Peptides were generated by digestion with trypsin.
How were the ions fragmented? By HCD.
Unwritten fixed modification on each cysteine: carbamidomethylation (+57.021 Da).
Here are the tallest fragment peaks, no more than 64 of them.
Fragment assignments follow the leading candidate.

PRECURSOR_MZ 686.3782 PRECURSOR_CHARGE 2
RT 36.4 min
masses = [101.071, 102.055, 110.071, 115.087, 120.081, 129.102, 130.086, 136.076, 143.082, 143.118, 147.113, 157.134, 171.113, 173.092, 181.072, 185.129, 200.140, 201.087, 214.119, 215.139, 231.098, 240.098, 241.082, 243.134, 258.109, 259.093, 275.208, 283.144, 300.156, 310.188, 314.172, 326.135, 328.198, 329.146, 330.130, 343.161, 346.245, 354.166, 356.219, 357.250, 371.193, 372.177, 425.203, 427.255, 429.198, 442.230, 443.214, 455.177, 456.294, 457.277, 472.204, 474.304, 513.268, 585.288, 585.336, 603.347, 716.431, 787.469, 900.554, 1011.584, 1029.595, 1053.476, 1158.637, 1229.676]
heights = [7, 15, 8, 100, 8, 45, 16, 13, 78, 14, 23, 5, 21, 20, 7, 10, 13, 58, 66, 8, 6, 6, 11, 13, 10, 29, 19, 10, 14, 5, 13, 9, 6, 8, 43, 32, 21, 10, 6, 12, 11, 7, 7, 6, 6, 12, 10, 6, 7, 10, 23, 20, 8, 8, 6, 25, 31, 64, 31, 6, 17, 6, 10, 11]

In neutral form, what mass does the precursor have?
1370.742 Da [(m/z − 1.00728) × 2].

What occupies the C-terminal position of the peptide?
That is lysine (K).

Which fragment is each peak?
147.11 (y1 +K) | 275.21 (y2 +K) | 346.25 (y3 +A) | 474.30 (y4 +Q) | 603.35 (y5 +E) | 716.43 (y6 +L) | 787.47 (y7 +A) | 900.55 (y8 +L) | 1029.60 (y9 +E) | 1158.64 (y10 +E) | 1229.68 (y11 +A) | 143.08 (b1 +(+43.01)-V) | 214.12 (b2 +A) | 343.16 (b3 +E) | 472.20 (b4 +E) | 585.29 (b5 +L) | 129.10 (y1-H2O) | 130.09 (y1-NH3) | 456.29 (y4-H2O) | 457.28 (y4-NH3) | 585.34 (y5-H2O) | 1011.58 (y9-H2O) | 115.09 (a1) | 157.13 (internal-LA-CO) | 173.09 (internal-AE-CO) | 185.13 (internal-LA) | 200.14 (internal-AK) | 201.09 (internal-AE) | 215.14 (internal-EL-CO) | 231.10 (internal-EE-CO) | 240.10 (internal-EQ-H2O) | 241.08 (internal-EE-H2O) | 243.13 (internal-EL) | 258.11 (internal-EQ) | 259.09 (internal-EE) | 314.17 (internal-ELA) | 328.20 (internal-QAK) | 329.15 (internal-EQA) | 330.13 (internal-AEE) | 354.17 (internal-EEL-H2O) | 371.19 (internal-LEQ) | 372.18 (internal-EEL) | 427.26 (internal-ELAL) | 442.23 (internal-ALEQ) | 443.21 (internal-AEEL) | 101.07 (imm. Q) | 102.06 (imm. E)

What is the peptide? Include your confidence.
- (+43.01)-VAEELALEQAKK, high, 99%

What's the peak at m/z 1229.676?
The peak at m/z 1229.676 comes from y11, that is, the last 11 residues (AEELALEQAKK), charge 1+.